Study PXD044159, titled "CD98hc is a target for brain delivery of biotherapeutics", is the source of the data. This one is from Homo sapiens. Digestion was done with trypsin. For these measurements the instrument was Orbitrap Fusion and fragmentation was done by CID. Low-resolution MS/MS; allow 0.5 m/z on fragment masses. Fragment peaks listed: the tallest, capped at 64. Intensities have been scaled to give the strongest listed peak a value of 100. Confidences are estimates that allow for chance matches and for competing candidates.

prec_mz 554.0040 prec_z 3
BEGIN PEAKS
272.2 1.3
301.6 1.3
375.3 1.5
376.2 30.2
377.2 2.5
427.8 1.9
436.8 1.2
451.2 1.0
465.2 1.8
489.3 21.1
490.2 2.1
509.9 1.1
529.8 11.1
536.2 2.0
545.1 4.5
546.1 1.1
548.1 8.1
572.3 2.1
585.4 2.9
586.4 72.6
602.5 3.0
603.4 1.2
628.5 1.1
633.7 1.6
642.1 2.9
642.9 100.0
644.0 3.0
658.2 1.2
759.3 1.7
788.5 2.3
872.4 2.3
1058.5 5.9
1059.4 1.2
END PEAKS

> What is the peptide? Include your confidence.
[+229.1629]-ADIETIGEILK[+229.1629], confident

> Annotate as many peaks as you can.
376.2: y1, 377.2: y1 13C, 489.3: y2, 490.2: y2 13C, 529.8: b8++, 548.1: precursor-H2O+++, 585.4: y3-NH3, 586.4: b9++, 602.5: y3, 603.4: y3 13C, 642.9: b10++, 759.3: b5, 788.5: y5, 872.4: b6, 1058.5: b8, 1059.4: b8 13C

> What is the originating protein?
Heterogeneous nuclear ribonucleoprotein K (HNRNPK, P61978), residues 92 to 102.

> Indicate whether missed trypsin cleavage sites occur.
No missed cleavages.